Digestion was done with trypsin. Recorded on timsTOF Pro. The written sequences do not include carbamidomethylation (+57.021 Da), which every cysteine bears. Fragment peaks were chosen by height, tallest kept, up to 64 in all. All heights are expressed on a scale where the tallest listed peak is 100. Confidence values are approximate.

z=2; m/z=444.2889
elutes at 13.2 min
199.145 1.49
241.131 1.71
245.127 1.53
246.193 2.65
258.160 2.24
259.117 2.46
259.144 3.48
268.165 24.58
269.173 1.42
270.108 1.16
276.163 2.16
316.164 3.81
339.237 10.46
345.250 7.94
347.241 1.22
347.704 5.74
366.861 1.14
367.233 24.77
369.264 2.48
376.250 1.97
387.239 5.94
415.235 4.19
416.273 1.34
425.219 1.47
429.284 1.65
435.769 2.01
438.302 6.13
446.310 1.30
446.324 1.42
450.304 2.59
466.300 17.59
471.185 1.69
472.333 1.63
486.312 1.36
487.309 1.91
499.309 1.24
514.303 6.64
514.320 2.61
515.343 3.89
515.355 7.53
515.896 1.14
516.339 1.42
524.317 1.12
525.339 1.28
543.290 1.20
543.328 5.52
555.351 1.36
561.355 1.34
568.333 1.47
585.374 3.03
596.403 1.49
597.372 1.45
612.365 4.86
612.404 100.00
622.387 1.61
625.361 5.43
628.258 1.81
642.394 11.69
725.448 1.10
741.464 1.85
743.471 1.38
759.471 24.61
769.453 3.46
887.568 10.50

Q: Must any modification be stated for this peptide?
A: No modification to report.

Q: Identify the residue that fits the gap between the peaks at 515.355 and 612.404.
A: Difference 97.049, in line with proline (P) (residue mass 97.053).

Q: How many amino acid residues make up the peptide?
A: 8 residues in total.

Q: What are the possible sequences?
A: KFPAVVVK
Estimated confidence: 99%

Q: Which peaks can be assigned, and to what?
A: 199.145 is internal VV, 245.127 is internal FP, 258.160 is b2-H2O, 259.144 is b2-NH3, 268.165 is internal PAV, 316.164 is internal FPA, 345.250 is y3, 367.233 is internal PAVV, 415.235 is internal FPAV, 435.769 is prec-NH3(2+), 466.300 is internal PAVVV, 515.355 is y5, 543.328 is b5, 612.404 is y6, 625.361 is b6-NH3, 642.394 is b6, 741.464 is b7, 759.471 is y7, 887.568 is prec

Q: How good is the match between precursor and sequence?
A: The computed m/z is 444.2893; the error is therefore -0.9 ppm.